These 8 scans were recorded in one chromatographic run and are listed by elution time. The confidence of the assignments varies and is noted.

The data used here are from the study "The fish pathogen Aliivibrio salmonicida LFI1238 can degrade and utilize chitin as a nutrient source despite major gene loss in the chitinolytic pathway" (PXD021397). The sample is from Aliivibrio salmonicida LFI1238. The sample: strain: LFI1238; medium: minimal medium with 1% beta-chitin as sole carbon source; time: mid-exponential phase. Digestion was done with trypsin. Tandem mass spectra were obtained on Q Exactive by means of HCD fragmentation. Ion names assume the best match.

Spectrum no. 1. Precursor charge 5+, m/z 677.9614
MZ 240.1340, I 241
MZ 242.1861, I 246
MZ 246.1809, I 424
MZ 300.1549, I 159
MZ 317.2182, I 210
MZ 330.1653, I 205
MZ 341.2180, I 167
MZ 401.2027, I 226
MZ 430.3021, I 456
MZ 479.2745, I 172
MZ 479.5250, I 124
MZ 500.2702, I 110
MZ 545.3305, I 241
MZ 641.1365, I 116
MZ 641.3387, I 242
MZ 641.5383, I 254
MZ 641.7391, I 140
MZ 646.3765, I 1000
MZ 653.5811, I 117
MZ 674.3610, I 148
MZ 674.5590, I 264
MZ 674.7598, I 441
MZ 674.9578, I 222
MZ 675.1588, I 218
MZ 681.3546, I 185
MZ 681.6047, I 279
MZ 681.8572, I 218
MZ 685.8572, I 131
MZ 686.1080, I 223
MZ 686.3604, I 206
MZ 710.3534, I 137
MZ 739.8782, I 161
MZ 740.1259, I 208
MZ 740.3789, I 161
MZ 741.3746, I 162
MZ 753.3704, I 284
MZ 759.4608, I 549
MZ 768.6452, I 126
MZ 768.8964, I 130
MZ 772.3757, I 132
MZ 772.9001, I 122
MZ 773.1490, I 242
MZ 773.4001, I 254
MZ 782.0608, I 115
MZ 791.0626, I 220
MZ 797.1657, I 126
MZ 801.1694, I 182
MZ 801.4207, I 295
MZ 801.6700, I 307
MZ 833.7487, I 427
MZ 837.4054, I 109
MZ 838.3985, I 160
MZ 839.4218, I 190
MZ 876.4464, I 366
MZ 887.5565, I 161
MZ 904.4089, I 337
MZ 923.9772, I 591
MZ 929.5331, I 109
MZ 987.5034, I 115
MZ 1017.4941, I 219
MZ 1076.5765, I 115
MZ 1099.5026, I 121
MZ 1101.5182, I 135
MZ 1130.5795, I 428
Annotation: no assignments
What it could be: unknown

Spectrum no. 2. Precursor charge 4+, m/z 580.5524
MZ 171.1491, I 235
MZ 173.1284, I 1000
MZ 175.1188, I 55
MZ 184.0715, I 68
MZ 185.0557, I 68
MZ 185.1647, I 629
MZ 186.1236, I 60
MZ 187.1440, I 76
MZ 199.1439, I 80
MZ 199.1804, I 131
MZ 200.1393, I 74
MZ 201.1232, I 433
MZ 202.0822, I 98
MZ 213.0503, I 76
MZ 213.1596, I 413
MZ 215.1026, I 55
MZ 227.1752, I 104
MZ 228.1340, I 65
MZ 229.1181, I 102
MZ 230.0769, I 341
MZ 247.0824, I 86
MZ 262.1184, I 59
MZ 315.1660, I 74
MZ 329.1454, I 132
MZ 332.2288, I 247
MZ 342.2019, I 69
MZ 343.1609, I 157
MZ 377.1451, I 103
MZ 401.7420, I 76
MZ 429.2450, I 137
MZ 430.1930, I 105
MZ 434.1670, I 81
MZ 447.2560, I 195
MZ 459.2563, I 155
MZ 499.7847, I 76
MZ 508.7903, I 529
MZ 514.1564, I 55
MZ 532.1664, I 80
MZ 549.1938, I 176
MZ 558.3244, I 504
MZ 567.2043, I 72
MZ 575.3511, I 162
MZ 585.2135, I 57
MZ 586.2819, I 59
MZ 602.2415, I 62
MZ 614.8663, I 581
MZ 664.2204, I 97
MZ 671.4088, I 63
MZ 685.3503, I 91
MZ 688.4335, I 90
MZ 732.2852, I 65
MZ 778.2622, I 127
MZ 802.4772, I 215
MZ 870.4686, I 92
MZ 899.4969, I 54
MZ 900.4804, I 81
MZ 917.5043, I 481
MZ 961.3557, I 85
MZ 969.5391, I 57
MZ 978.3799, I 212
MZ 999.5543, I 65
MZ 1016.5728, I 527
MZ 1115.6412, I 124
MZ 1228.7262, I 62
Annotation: no assignments
What it could be: unassigned

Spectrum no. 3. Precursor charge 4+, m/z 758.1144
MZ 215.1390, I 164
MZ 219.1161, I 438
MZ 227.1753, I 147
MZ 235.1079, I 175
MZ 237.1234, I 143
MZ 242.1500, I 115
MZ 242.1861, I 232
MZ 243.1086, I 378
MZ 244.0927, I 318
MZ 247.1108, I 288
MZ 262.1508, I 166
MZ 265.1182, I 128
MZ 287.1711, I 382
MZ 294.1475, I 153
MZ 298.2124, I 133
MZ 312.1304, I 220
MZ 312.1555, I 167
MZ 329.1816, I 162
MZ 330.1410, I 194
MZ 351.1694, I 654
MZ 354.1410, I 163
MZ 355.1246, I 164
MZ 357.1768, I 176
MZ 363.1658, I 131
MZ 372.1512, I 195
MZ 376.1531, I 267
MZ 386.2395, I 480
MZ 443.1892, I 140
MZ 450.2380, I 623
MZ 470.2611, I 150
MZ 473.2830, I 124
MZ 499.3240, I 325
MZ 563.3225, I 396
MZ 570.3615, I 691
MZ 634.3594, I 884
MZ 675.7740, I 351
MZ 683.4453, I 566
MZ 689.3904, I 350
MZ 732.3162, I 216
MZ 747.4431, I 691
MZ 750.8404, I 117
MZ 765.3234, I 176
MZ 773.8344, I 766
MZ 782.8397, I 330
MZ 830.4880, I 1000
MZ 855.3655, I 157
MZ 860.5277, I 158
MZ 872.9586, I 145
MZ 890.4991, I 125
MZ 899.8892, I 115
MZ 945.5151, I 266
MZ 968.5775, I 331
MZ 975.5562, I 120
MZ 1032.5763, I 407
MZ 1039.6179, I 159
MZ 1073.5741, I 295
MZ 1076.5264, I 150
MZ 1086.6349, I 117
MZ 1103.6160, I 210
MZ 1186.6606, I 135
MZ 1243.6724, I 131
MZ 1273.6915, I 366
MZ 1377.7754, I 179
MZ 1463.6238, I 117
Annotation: no assignments
What it could be: no reliable match

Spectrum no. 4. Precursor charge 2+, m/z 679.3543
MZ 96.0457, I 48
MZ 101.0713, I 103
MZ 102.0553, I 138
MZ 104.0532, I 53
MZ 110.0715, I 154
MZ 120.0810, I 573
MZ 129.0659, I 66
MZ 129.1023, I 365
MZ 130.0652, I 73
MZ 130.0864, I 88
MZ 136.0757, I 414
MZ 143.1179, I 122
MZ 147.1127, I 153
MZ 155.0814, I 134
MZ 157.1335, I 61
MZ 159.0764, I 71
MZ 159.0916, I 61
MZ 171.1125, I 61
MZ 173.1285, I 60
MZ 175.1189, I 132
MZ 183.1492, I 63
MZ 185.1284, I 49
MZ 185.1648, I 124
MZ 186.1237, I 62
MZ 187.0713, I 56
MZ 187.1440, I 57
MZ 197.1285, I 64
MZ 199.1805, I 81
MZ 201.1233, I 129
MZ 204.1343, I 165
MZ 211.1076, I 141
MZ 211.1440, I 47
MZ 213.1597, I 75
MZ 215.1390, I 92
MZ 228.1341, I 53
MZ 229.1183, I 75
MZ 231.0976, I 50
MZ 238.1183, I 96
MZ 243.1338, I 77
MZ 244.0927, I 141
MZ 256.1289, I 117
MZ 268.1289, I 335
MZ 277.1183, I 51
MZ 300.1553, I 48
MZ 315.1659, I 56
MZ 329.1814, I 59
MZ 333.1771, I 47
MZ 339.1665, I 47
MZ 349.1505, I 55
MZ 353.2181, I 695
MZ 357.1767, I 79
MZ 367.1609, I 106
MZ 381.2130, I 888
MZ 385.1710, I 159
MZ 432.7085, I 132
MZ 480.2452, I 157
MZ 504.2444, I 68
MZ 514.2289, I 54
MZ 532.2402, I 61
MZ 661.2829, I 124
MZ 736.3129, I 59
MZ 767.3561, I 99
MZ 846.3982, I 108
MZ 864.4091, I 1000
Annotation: no assignments
What it could be: none found

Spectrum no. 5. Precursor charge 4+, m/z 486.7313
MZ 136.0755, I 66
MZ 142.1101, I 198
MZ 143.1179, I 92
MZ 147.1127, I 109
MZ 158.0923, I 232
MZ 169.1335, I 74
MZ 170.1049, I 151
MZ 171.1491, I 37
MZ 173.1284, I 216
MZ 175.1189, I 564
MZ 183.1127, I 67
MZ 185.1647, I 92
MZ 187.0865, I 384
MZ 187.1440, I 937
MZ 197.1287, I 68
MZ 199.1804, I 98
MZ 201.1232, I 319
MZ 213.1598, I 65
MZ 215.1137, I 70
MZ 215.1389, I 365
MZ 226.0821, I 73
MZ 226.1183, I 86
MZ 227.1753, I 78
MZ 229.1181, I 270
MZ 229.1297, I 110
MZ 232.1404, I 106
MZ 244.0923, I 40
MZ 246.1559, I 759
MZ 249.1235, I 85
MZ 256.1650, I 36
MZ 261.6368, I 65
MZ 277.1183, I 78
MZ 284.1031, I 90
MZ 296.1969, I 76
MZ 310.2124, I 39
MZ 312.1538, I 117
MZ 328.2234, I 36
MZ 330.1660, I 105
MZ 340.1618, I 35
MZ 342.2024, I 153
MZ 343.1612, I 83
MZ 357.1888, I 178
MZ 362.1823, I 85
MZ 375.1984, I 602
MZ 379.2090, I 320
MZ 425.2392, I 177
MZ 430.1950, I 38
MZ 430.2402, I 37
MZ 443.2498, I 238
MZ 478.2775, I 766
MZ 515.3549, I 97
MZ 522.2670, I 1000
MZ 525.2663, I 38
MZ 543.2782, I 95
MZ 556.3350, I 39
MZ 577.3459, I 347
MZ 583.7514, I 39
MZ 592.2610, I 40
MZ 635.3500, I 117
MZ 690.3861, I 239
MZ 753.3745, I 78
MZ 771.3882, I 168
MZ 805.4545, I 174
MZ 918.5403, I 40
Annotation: no assignments
What it could be: not identified

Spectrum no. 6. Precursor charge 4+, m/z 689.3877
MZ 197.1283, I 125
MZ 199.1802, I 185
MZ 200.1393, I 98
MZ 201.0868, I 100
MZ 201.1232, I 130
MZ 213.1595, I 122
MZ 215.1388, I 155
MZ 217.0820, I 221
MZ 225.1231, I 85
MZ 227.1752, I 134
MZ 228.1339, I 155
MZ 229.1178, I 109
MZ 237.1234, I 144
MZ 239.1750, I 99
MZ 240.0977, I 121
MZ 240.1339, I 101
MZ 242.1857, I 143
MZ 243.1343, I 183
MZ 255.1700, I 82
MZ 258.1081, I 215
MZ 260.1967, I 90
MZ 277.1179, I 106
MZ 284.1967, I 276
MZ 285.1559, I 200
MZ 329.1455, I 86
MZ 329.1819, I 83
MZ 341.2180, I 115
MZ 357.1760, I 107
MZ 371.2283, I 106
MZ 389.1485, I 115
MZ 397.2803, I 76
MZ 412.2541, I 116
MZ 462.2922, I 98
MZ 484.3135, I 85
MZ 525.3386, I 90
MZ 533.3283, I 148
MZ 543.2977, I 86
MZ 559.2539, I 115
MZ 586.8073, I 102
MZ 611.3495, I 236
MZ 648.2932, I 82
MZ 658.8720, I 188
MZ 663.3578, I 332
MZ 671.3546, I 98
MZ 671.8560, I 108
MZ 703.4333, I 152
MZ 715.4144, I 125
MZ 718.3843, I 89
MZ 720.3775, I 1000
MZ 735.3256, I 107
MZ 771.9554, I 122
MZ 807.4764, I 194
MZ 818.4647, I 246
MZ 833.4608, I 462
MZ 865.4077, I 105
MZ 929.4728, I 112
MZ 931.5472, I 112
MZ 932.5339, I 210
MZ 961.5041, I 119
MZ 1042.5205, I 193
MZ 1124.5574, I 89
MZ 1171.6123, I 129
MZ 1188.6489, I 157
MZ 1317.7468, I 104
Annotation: no assignments
What it could be: no peptide assigned

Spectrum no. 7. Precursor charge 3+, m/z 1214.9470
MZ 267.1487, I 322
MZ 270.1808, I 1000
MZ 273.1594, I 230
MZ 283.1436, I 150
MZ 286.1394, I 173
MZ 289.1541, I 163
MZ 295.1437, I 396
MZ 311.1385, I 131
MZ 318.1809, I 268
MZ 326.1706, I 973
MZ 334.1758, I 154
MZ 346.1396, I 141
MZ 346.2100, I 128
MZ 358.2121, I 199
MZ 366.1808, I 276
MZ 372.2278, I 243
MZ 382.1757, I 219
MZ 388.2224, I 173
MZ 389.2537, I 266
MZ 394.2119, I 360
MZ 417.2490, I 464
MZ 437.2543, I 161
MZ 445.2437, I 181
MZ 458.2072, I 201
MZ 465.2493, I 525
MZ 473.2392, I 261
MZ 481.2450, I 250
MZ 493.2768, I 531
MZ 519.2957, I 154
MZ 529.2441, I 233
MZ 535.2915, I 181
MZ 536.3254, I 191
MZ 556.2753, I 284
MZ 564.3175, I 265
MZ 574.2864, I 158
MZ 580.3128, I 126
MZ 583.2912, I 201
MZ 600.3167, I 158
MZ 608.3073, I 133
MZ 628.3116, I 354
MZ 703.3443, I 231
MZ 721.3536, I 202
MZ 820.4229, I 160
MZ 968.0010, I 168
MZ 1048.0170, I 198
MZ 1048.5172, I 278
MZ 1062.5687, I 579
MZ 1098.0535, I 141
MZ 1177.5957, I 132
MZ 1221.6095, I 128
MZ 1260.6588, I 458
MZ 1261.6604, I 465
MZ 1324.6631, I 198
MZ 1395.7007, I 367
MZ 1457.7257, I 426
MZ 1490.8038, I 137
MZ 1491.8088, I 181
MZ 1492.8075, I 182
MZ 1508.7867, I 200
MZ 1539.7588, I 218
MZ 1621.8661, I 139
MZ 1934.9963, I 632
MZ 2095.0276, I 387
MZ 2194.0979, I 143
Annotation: no assignments
What it could be: unknown

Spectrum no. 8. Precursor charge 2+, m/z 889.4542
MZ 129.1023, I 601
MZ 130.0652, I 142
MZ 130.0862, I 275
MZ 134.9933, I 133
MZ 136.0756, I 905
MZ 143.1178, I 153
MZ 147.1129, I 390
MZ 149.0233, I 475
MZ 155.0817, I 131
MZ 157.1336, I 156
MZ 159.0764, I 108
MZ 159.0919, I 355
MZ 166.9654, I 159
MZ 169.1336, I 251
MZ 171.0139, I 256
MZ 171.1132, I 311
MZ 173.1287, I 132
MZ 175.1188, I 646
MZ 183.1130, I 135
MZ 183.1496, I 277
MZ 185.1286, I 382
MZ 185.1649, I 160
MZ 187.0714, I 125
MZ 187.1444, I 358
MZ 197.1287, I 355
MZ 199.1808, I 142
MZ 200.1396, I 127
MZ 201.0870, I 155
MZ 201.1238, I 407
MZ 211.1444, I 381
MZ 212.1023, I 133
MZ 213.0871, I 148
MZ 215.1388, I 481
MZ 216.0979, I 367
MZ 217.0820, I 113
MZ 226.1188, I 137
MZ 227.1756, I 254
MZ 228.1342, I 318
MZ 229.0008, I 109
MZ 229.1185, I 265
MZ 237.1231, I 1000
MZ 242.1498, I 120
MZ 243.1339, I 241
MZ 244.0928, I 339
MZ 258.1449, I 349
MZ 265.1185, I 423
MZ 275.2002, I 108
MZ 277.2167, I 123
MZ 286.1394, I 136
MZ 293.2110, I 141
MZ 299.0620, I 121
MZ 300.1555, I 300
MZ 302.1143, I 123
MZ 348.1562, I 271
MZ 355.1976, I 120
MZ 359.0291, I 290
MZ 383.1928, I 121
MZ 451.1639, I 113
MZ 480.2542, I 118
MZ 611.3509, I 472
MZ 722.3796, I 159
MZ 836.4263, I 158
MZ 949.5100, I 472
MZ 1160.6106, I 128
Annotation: no assignments
What it could be: none found